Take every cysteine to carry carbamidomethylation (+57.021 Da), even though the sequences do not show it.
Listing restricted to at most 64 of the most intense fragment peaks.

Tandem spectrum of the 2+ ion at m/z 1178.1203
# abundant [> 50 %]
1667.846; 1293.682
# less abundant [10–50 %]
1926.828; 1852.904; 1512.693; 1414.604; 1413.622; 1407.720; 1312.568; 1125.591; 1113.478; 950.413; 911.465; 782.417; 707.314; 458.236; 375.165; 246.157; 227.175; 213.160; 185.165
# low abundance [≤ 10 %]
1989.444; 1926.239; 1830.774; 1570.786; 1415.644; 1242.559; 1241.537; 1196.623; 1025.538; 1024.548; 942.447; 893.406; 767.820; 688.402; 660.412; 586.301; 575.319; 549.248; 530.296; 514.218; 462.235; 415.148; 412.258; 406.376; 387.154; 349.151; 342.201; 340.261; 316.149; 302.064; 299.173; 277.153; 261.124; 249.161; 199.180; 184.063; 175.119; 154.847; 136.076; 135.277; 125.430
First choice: LLLYGQPYNPATLEPVQPDAR (99%)
PTMs: none; Molecular formula: C108H167N27O32; Monoisotopic mass: 2354.2270 Da; Precursor mass error: -0.4 ppm; Matched intensity: 62%; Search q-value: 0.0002; Measured neutral mass: 2354.226 Da; Residues the ladder does not order: G5-Q6, P15-V16, P18-D19
Interpreted peaks: y1 +R (175.119) | y2 +A (246.157) | y4 +PD (458.236) | y5 +Q (586.301) | y7 +PV (782.417) | y8 +E (911.465) | y9 +L (1024.548) | y10 +T (1125.591) | y11 +A (1196.623) | y12 +P (1293.682) | y13 +N (1407.720) | y14 +Y (1570.786) | y15 +P (1667.846) | y17 +GQ (1852.904) | b2 +LL (227.175) | b3 +L (340.261) | b6 +YGQ (688.402) | a2 (199.180) | a6 (660.412) | internal-LY-CO (249.161) | internal-PY (261.124) | internal-LY (277.153) | internal-YGQ (349.151) | internal-PYN (375.165) | internal-LYGQ (462.235) | immonium Y (136.076)

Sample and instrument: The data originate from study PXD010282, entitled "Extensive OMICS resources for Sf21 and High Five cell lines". Organisms in this study: Spodoptera frugiperda and Trichoplusia ni. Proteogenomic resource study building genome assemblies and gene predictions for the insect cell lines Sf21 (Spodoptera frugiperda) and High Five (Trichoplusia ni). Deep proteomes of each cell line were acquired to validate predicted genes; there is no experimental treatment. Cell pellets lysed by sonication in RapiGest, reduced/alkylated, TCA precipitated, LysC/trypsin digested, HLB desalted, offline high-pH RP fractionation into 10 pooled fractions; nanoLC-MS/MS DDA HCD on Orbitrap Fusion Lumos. Enzyme: trypsin. The software merged each recognised isotope cluster into one peak at charge 1.